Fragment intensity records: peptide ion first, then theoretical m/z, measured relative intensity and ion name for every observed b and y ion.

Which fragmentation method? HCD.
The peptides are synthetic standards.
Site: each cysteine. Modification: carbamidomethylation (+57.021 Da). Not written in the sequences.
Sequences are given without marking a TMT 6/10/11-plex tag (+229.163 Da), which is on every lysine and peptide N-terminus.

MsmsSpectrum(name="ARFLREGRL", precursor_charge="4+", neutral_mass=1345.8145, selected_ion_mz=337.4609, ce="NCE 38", peakList=[
    (132.10, 80, "y1"),
    (229.16, 1000, "b2++"),
    (288.20, 40, "y2"),
    (291.86, 80, "b5+++"),
    (301.21, 330, "b1"),
    (302.69, 190, "b3++"),
    (315.69, 460, "y5++"),
    (334.87, 30, "b6+++"),
    (345.22, 580, "y3"),
    (359.23, 50, "b4++"),
    (372.23, 230, "y6++"),
    (445.76, 220, "y7++"),
    (474.27, 350, "y4"),
    (530.32, 160, "b7++")
])

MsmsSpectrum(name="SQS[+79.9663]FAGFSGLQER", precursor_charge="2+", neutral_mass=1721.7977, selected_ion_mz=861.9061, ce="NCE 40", peakList=[
    (175.12, 1000, "y1"),
    (304.16, 120, "y2"),
    (317.20, 760, "b1"),
    (432.22, 90, "y3"),
    (445.26, 270, "b2"),
    (545.30, 60, "y4"),
    (602.33, 110, "y5"),
    (689.36, 130, "y6"),
    (836.43, 60, "y7"),
    (887.39, 40, "b6"),
    (893.45, 210, "y8"),
    (964.48, 190, "y9"),
    (1111.55, 180, "y10")
])

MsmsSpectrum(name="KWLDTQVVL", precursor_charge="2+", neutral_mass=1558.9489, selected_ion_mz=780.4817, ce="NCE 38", peakList=[
    (231.17, 40, "y2"),
    (501.31, 410, "b4++"),
    (551.84, 180, "b5++"),
    (587.43, 50, "b1"),
    (615.87, 1000, "b6++"),
    (665.40, 350, "b7++"),
    (714.93, 70, "b8++"),
    (773.51, 20, "b2"),
    (886.59, 10, "b3"),
    (1001.62, 50, "b4"),
    (1102.67, 30, "b5"),
    (1230.72, 50, "b6"),
    (1329.79, 10, "b7")
])

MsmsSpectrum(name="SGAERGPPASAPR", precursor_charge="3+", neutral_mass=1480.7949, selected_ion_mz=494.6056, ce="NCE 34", peakList=[
    (175.12, 1000, "y1"),
    (272.17, 120, "y2"),
    (299.67, 40, "y6++"),
    (317.20, 60, "b1"),
    (343.21, 40, "y3"),
    (348.20, 150, "y7++"),
    (365.71, 300, "b5++"),
    (374.22, 100, "b2"),
    (394.22, 150, "b6++"),
    (430.24, 130, "y4"),
    (442.74, 50, "b7++"),
    (445.26, 230, "b3"),
    (454.76, 120, "y9++"),
    (501.28, 60, "y5"),
    (526.79, 90, "b9++"),
    (570.30, 260, "b10++"),
    (574.30, 160, "b4"),
    (583.31, 170, "y12++"),
    (598.33, 620, "y6"),
    (605.82, 320, "b11++"),
    (654.35, 170, "b12++"),
    (695.38, 250, "y7"),
    (752.40, 350, "y8")
])

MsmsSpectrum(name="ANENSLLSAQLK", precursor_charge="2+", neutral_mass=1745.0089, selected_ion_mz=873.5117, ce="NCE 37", peakList=[
    (301.21, 470, "b1"),
    (376.28, 1000, "y1"),
    (415.25, 220, "b2"),
    (489.36, 400, "y2"),
    (544.29, 310, "b3"),
    (617.42, 240, "y3"),
    (658.34, 270, "b4"),
    (688.46, 250, "y4"),
    (745.37, 460, "b5"),
    (775.49, 360, "y5"),
    (858.45, 440, "b6"),
    (888.57, 190, "y6"),
    (971.54, 240, "b7"),
    (1001.66, 50, "y7"),
    (1058.57, 140, "b8"),
    (1088.69, 70, "y8"),
    (1129.61, 100, "b9"),
    (1202.73, 40, "y9"),
    (1257.66, 90, "b10"),
    (1370.75, 40, "b11")
])

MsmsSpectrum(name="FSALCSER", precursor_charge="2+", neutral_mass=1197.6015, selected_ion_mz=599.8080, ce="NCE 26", peakList=[
    (175.12, 1000, "y1"),
    (304.16, 50, "y2"),
    (377.24, 330, "b1"),
    (391.19, 80, "y3"),
    (464.27, 150, "b2"),
    (535.31, 250, "b3"),
    (648.39, 500, "b4"),
    (664.31, 70, "y5"),
    (808.42, 410, "b5"),
    (822.38, 470, "y7"),
    (895.45, 220, "b6"),
    (1024.50, 740, "b7")
])

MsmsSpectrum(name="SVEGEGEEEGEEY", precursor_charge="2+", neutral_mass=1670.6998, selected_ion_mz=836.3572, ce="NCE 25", peakList=[
    (182.08, 219, "y1"),
    (311.12, 356, "y2"),
    (317.20, 82, "b1"),
    (416.27, 233, "b2"),
    (440.17, 41, "y3"),
    (497.19, 96, "y4"),
    (545.31, 507, "b3"),
    (602.33, 137, "b4"),
    (626.23, 96, "y5"),
    (731.38, 973, "b5"),
    (755.27, 41, "y6"),
    (788.40, 288, "b6"),
    (917.44, 973, "b7"),
    (1046.48, 1000, "b8"),
    (1175.53, 877, "b9"),
    (1232.55, 343, "b10"),
    (1361.59, 658, "b11"),
    (1490.63, 41, "b12")
])

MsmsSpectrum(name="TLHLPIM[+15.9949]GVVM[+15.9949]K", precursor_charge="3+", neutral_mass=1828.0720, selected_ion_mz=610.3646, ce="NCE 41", peakList=[
    (291.18, 460, "b3++"),
    (311.69, 20, "y3++"),
    (331.22, 240, "b1"),
    (347.73, 240, "b4++"),
    (376.28, 250, "y1"),
    (396.25, 140, "b5++"),
    (444.30, 690, "b2"),
    (452.79, 60, "b6++"),
    (523.31, 160, "y2"),
    (526.31, 40, "b7++"),
    (554.82, 30, "b8++"),
    (581.36, 1000, "b3"),
    (604.36, 10, "b9++"),
    (622.38, 130, "y3"),
    (694.44, 410, "b4"),
    (721.45, 10, "y4"),
    (778.47, 70, "y5"),
    (791.50, 10, "b5"),
    (904.58, 20, "b6"),
    (925.50, 10, "y6")
])

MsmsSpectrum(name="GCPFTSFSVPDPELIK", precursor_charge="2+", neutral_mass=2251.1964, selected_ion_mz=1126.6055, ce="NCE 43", peakList=[
    (287.19, 400, "b1"),
    (376.28, 980, "y1"),
    (447.22, 1000, "b2"),
    (489.36, 410, "y2"),
    (544.28, 130, "b3"),
    (602.44, 290, "y3"),
    (691.34, 350, "b4"),
    (731.49, 50, "y4"),
    (792.39, 280, "b5"),
    (828.54, 940, "y5"),
    (879.42, 290, "b6"),
    (1026.49, 230, "b7"),
    (1040.62, 140, "y7"),
    (1113.52, 340, "b8"),
    (1212.59, 70, "b9"),
    (1424.67, 50, "b11")
])

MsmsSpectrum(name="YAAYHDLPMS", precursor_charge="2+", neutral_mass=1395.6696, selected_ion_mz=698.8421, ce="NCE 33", peakList=[
    (237.09, 40, "y2"),
    (334.14, 280, "y3"),
    (393.23, 20, "b1"),
    (418.22, 110, "b5++"),
    (447.23, 30, "y4"),
    (464.27, 20, "b2"),
    (475.73, 1000, "b6++"),
    (532.27, 250, "b7++"),
    (535.31, 100, "b3"),
    (580.80, 110, "b8++"),
    (646.32, 20, "b9++"),
    (698.37, 220, "b4"),
    (835.43, 40, "b5"),
    (950.46, 280, "b6"),
    (1063.54, 130, "b7")
])

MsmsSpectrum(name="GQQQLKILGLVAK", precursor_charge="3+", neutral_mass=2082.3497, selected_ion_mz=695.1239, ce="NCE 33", peakList=[
    (287.19, 40, "b1"),
    (376.28, 220, "y1"),
    (415.25, 50, "b2"),
    (447.31, 310, "y2"),
    (543.31, 50, "b3"),
    (546.38, 240, "y3"),
    (571.36, 530, "b6++"),
    (627.90, 690, "b7++"),
    (650.46, 160, "y8++"),
    (659.47, 100, "y4"),
    (671.37, 50, "b4"),
    (684.44, 1000, "b8++"),
    (707.00, 90, "y9++"),
    (712.95, 370, "b9++"),
    (716.49, 560, "y5"),
    (769.50, 390, "b10++"),
    (771.03, 50, "y10++"),
    (784.45, 50, "b5"),
    (819.03, 330, "b11++"),
    (829.57, 270, "y6"),
    (835.06, 70, "y11++"),
    (854.55, 110, "b12++"),
    (899.09, 50, "y12++"),
    (942.65, 80, "y7")
])